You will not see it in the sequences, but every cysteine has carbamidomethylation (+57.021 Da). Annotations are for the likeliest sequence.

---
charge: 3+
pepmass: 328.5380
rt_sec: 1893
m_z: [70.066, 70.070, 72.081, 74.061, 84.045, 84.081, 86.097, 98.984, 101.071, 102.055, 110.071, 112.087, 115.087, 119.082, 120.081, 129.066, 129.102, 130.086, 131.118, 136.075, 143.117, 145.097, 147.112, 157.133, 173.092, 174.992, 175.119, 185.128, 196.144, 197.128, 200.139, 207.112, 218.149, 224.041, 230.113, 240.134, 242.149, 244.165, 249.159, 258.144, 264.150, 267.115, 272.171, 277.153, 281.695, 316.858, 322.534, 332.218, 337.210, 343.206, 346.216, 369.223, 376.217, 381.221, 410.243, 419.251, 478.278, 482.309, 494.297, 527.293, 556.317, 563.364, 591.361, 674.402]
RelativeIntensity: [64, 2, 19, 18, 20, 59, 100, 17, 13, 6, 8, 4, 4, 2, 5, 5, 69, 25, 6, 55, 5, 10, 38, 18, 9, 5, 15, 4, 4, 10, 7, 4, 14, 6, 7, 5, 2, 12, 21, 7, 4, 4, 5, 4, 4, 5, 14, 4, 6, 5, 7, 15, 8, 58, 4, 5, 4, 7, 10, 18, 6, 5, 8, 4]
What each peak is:
immonium P 70.066
y1^2 74.061
immonium Q-NH3 84.045
immonium K-NH3 84.081
immonium L/I 86.097
a1 101.071
immonium R-NH3 112.087
y1-H2O 129.102
y1-NH3 130.086
y1 147.112
TQ internal 230.113
b2 242.149
y2-NH3 258.144
precursor-H2O^3 322.534
b6-H2O^2 346.216
y3 376.217
b3-NH3 381.221
b7-H2O^2 410.243
b7^2 419.251
b4-NH3 478.278
b5-NH3 591.361
Matches:
  QIRPLTQK 75%

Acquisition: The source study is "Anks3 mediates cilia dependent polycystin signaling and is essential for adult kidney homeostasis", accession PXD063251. This one is from Mus musculus. The sample: strain: Pkd1 flox/flox; Pax8rtTA; TetOCre; material: primary kidney cell culture; extract: anti-Anks3 immunoprecipitate, 75 kDa gel band. Digestion was done with trypsin. Instrument | Q Exactive Plus.